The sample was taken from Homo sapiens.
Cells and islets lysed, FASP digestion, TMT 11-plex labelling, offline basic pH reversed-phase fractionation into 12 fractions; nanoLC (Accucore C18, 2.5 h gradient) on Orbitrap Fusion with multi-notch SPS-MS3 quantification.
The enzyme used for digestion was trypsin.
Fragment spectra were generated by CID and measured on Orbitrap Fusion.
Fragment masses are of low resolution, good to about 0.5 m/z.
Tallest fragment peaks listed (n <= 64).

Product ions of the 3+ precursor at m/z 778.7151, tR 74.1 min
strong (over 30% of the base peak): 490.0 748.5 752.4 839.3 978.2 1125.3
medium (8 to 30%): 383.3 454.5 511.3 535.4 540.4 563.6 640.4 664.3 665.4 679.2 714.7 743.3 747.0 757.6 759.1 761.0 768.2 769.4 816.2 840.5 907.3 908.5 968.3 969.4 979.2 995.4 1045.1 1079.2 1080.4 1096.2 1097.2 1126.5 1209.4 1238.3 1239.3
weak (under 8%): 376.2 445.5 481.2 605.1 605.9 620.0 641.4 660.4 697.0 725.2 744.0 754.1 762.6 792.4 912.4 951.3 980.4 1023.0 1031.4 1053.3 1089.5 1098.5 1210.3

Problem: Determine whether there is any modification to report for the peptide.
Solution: Yes. The peptide carries the following: a TMT 6/10/11-plex tag on the N-terminus.

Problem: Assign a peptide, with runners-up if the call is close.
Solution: (tmt)-FSAEQDAFLQEAQEQHAR
Estimated confidence: 99%

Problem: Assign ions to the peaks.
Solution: 978.2 (b7), 839.3 (y7), 748.5 (b11^2), 1125.3 (b8), 968.3 (y8), 1045.1 (b16^2), 1096.2 (y9), 907.3 (b6), 1080.4 (b17^2), 1097.2 (y9 isotope), 768.2 (y6), 969.4 (y8 isotope), 640.4 (y5), 664.3 (b4), 714.7 (y12^2), 1238.3 (b9), 511.3 (y4), 1239.3 (b9 isotope), 679.2 (y11^2), 383.3 (y3), 1209.4 (y10), 912.4 (b14^2), 620.0 (b9^2), 1210.3 (y10 isotope), 605.1 (y10^2), 792.4 (b5), 951.3 (y8-17), 641.4 (y5 isotope)